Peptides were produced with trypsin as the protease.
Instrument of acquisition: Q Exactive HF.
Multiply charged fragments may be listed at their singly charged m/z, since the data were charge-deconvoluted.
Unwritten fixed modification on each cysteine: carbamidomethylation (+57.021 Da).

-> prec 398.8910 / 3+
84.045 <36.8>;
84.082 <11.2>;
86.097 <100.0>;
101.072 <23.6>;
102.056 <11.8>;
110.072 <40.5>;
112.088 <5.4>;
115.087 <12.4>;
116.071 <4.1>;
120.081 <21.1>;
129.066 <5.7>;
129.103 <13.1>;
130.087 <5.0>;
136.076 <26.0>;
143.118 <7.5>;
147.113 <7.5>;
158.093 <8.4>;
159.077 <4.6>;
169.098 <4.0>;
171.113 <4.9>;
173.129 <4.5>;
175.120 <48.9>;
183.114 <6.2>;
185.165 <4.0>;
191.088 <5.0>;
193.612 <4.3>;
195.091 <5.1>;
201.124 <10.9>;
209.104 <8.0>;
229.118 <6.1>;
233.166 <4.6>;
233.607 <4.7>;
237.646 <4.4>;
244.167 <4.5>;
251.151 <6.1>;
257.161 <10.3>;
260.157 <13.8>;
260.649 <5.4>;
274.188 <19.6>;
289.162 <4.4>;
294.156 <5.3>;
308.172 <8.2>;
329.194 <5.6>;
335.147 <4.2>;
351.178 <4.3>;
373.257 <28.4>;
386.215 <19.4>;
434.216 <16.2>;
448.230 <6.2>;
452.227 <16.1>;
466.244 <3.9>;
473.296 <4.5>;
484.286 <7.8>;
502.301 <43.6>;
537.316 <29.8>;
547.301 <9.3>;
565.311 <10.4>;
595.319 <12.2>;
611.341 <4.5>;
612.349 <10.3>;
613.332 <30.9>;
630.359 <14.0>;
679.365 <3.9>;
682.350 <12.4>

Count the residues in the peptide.
A total of 11 residues.

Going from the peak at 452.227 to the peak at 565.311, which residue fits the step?
Difference 113.084, in line with leucine or isoleucine (L/I) (residue mass 113.084).

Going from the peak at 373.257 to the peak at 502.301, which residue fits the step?
Here the gap is 129.044, a match for glutamate (E) with its residue mass of 129.043.

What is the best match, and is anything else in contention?
1) VGHGTIQEVVR	near certain

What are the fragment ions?
y1 = 175.120, y2 = 274.188, y3 = 373.257, y4 = 502.301, y5 = 630.359, b3 = 294.156, b4 = 351.178, b5 = 452.227, b6 = 565.311, y1-NH3 = 158.093, y2-NH3 = 257.161, y4-H2O = 484.286, y5-H2O = 612.349, y5-NH3 = 613.332, b5-H2O = 434.216, b6-H2O = 547.301, a2 = 129.103, a6 = 537.316, internal GT = 159.077, internal EV-CO = 201.124, internal EV = 229.118, imm E-H2O = 84.045, imm L/I = 86.097, imm Q = 101.072, imm E = 102.056, imm H = 110.072, imm R-NH3 = 112.088